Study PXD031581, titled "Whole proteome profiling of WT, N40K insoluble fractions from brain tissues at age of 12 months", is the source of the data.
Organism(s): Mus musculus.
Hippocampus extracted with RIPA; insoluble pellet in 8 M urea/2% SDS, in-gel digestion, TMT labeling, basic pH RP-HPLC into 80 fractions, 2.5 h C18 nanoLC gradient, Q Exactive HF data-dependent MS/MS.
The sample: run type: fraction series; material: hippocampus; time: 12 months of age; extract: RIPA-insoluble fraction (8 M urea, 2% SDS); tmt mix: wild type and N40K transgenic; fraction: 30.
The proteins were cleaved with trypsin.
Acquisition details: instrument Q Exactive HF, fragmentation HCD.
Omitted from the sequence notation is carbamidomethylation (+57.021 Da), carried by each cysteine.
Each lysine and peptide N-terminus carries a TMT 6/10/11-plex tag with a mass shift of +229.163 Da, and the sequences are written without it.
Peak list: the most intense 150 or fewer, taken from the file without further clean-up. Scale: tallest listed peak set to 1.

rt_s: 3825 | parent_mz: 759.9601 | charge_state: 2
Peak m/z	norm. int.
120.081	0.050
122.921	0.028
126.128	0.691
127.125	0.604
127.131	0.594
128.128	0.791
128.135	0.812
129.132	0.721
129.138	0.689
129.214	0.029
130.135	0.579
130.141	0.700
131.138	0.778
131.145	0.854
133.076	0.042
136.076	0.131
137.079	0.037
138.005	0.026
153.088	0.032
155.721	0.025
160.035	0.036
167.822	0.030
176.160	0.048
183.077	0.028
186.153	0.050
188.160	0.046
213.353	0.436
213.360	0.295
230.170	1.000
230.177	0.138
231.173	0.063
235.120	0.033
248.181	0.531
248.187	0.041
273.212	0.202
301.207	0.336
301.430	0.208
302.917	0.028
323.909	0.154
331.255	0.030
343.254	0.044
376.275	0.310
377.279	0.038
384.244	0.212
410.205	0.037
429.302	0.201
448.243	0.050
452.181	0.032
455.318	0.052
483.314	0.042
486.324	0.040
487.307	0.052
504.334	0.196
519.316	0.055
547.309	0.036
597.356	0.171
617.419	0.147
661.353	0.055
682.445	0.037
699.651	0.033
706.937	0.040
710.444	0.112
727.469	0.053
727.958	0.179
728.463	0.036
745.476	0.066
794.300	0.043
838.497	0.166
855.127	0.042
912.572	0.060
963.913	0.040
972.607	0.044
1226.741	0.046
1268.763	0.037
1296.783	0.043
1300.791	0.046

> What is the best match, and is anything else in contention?
- AM[+15.9949]VNLQIQK (99%)

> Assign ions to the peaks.
126.13 is tag reporter; 127.13 is tag reporter; 127.13 is tag reporter; 128.13 is tag reporter; 128.14 is tag reporter; 129.13 is tag reporter; 129.14 is tag reporter; 130.14 is tag reporter; 130.14 is tag reporter; 131.14 is tag reporter; 131.15 is tag reporter; 230.17 is intact tag; 231.17 is intact tag isotope; 273.21 is a1; 301.21 is b1; 376.28 is y1; 377.28 is y1 isotope; 384.24 is b2-CH4SO; 448.24 is b2; 483.31 is b3-CH4SO; 486.32 is y2-H2O; 487.31 is y2-NH3; 504.33 is y2; 519.32 is a3; 547.31 is b3; 597.36 is b4-CH4SO; 617.42 is y3; 661.35 is b4; 710.44 is b5-CH4SO; 727.47 is y4-H2O; 727.96 is precursor-CH4SO++; 728.46 is precursor-CH4SO++ isotope; 745.48 is y4; 838.50 is b6-CH4SO; 972.61 is y6

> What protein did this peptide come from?
CDGSH iron-sulfur domain-containing protein 1 (Cisd1, Q91WS0), residues 43 to 51.

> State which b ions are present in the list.
b1, b2, b3 and b4.

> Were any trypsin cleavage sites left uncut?
Count: 0.